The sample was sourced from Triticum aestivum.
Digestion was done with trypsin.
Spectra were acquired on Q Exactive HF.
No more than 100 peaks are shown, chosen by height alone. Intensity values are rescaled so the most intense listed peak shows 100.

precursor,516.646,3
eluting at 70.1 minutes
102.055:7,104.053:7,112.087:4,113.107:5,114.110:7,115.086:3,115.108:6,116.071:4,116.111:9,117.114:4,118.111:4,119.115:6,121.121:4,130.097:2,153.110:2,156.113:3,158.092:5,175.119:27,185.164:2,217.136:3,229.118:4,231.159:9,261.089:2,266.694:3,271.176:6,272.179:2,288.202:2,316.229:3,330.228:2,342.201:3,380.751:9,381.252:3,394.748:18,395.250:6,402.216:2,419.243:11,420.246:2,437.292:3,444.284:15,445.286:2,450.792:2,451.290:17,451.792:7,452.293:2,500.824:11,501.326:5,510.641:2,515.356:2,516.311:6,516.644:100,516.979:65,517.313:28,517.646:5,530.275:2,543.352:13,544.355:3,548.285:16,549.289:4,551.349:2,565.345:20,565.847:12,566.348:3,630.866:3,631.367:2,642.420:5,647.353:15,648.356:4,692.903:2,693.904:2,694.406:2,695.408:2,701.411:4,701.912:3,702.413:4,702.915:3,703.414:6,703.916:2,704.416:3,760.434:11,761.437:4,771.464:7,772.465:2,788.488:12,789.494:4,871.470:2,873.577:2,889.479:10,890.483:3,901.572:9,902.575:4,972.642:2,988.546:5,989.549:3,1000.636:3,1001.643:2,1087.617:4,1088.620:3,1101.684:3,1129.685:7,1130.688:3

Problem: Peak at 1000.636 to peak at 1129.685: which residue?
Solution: That is a gap of 129.049, so it matches glutamate (E) (residue mass 129.043).

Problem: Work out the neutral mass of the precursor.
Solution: 1546.916 Da; that is (m/z − 1.00728) times 3.

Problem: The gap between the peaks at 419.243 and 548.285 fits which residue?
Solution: It works out to 129.042, which fits glutamate (E) (residue mass 129.043).

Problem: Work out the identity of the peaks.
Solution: 175.119 y1+; 288.202 y2+; 419.243 y3+; 548.285 y4+; 647.353 y5+; 760.434 y6+; 889.479 y7+; 988.546 y8+; 1087.617 y9+; 231.159 b1++; 330.228 b3++; 788.488 b4+; 394.748 b4++; 901.572 b5+; 451.290 b5++; 1000.636 b6+; 500.824 b6++; 1129.685 b7+; 565.345 b7++; 630.866 b8++; 158.092 y1-NH3+; 271.176 y2-NH3+; 402.216 y3-NH3+; 530.275 y4-H2O+; 871.470 y7-H2O+; 543.352 b2-NH3+; 642.420 b3-NH3+; 771.464 b4-NH3+; 873.577 a5+; 972.642 a6+; 1101.684 a7+; 510.641 p-H2O+++; 516.644 p+++; 229.118 VE internal; 261.089 EM internal; 342.201 VEL internal; 102.055 E immonium; 104.053 M immonium; 112.087 R-NH3 immonium; 113.107 reporter; 114.110 reporter; 115.108 reporter; 116.111 reporter; 117.114 reporter; 118.111 reporter; 119.115 reporter; 121.121 reporter; 272.179 y2-NH3+ isotope; 395.250 b4++ isotope; 420.246 y3+ isotope; 451.792 b5++ isotope; 452.293 b5++ 2nd isotope; 501.326 b6++ isotope; 516.979 p+++ isotope; 517.313 p+++ 2nd isotope; 517.646 p+++ 3rd isotope; 544.355 b2-NH3+ isotope; 549.289 y4+ isotope; 565.847 b7++ isotope; 566.348 b7++ 2nd isotope; 631.367 b8++ isotope; 648.356 y5+ isotope; 761.437 y6+ isotope; 772.465 b4-NH3+ isotope; 789.494 b4+ isotope; 890.483 y7+ isotope; 902.575 b5+ isotope; 989.549 y8+ isotope; 1001.643 b6+ isotope; 1088.620 y9+ isotope; 1130.688 b7+ isotope

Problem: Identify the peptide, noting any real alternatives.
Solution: (itraq8)-RVVELVEMLR (confidence 0.99)

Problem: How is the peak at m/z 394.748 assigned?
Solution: At m/z 394.748: b4++, corresponding to the first 4 residues (RVVE), charge 2+.